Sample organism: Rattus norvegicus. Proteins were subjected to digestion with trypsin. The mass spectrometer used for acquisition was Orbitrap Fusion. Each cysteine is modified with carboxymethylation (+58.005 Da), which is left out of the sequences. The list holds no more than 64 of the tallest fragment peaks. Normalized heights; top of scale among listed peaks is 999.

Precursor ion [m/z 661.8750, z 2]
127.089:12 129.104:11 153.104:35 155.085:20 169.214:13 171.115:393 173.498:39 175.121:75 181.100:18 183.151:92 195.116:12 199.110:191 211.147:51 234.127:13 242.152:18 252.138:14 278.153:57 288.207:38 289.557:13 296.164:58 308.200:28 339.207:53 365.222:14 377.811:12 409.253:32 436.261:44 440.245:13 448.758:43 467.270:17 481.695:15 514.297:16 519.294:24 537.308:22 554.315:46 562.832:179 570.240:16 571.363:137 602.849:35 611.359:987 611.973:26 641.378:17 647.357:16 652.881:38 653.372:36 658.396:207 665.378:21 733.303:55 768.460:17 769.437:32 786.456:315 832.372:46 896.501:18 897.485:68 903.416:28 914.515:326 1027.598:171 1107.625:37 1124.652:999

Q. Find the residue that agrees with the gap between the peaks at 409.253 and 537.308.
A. Measured gap 128.055 versus residue mass 128.059: a match to glutamine (Q).

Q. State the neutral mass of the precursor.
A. By the relation M = (m/z − 1.00728) × 2, M is 1321.735 Da.

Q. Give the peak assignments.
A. 171.115 (a2); 175.121 (y1); 181.100 (b2-H2O); 183.151 (PL-CO internal); 195.116 (PP internal); 199.110 (b2); 211.147 (PL internal); 242.152 (LQ internal); 278.153 (b3-H2O); 288.207 (y2); 296.164 (b3); 308.200 (PPL internal); 339.207 (PLQ internal); 409.253 (b4); 436.261 (PPLQ internal); 448.758 (y8-H2O^2); 467.270 (PLQQ internal); 519.294 (b5-H2O); 537.308 (b5); 554.315 (y10-NH3^2); 562.832 (y10^2); 571.363 (y5); 602.849 (y11-NH3^2); 611.359 (y11^2); 647.357 (b6-H2O); 652.881 (prec-H2O^2); 653.372 (prec-NH3^2); 658.396 (y6); 769.437 (y7-NH3); 786.456 (y7); 896.501 (y8-H2O); 897.485 (y8-NH3); 914.515 (y8); 1027.598 (y9); 1107.625 (y10-NH3); 1124.652 (y10)

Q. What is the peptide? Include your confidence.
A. TPPLQQSPSVIR
Certainty: very high
Alternative assignments: none found

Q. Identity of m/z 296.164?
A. The peak at m/z 296.164 is the ion b3, which here means the first 3 residues (TPP), charge 1+.

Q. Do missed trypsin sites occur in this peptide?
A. None present.